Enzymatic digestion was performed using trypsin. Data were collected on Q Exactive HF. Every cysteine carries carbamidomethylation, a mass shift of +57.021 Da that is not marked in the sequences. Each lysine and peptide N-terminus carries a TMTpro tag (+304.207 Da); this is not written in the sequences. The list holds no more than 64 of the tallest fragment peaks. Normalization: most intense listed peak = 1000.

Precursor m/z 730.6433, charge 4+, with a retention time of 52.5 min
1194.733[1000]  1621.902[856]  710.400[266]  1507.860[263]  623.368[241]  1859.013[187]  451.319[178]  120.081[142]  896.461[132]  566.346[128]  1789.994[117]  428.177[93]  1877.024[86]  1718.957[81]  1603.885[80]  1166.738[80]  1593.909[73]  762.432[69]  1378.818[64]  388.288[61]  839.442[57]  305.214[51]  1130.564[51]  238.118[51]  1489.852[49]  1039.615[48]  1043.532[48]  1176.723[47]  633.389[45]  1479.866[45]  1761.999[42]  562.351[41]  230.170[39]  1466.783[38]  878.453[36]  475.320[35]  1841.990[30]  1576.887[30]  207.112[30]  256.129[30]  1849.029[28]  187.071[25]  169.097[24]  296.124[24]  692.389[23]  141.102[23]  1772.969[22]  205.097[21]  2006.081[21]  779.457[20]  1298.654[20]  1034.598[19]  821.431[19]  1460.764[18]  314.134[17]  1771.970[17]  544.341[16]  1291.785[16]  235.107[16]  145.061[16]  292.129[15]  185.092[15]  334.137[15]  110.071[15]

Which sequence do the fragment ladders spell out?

The 4+ precursor at m/z 730.6433 corresponds to a neutral mass of 2918.544 Da.

y series, reading in from the C-terminus, initial value water plus a proton (19.018):
y1 451.319: +432.301 = K(+304.21)
y2 566.346: +115.027 = D
y3 623.368: +57.022 = G
y4 710.400: +87.032 = S
y5 839.442: +129.042 = E
y6 896.461: +57.019 = G
y7 1043.532: +147.071 = F
y8 1130.564: +87.032 = S
y10 1298.654: +168.090 = a gap that may be A + P (this step gives no order)
Whole peptide (MH+) minus the last y ion: 1620.90 = residues left unassigned

b ladder as read from the N-terminus, with a proton (1.007) as the base:
b2 475.320: +474.313 = a gap that may be A + V, or G + L/I, after taking off the terminal +304.21 (this step gives no order)
b3 562.351: +87.031 = S
b4 633.389: +71.038 = A
b5 762.432: +129.043 = E
b6 1194.733: +432.301 = K(+304.21)
b7 1291.785: +97.052 = P
b8 1378.818: +87.033 = S
b9 1507.860: +129.042 = E
b10 1621.902: +114.042 = N
b11 1718.957: +97.055 = P
b12 1789.994: +71.037 = A
b13 1877.024: +87.030 = S

Partial sequence: <474.313>SAEKPSENPASFGESGDK.

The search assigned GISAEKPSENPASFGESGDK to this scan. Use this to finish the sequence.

- (tmtpro)-GI: calculated 474.313, observed 474.313
Peptide mass: 2918.544 Da (calculated).

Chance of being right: 0.99
Matched peaks: F immonium 120.081, internal-PA-CO 141.102, internal-SG 145.061, internal-PA 169.097, internal-PS 185.092, internal-GE 187.071, internal-FG 205.097, internal-SF-CO 207.112, internal-SF 235.107, internal-PAS-H2O 238.118, internal-PAS 256.129, internal-SFG 292.129, internal-PSE-H2O 296.124, intact tag 305.214, internal-PSE 314.134, internal-FGE 334.137, internal-PSEN 428.177, y(1) 451.319, b(2) 475.320, b(3)-H2O 544.341, b(3) 562.351, y(2) 566.346, y(3) 623.368, b(4) 633.389, y(4)-H2O 692.389, y(4) 710.400, b(5) 762.432, y(5)-H2O 821.431, y(5) 839.442, y(6)-H2O 878.453, y(6) 896.461, y(7) 1043.532, y(8) 1130.564, a(6) 1166.738, b(6)-H2O 1176.723, b(6) 1194.733, b(7) 1291.785, y(10) 1298.654, b(8) 1378.818, a(9) 1479.866, b(9)-H2O 1489.852, b(9) 1507.860, a(10) 1593.909, b(10)-H2O 1603.885, b(10) 1621.902, b(11) 1718.957, a(12) 1761.999, b(12)-H2O 1771.970, b(12)-NH3 1772.969, b(12) 1789.994, a(13) 1849.029, b(13)-H2O 1859.013, b(13) 1877.024, b(14)-H2O 2006.081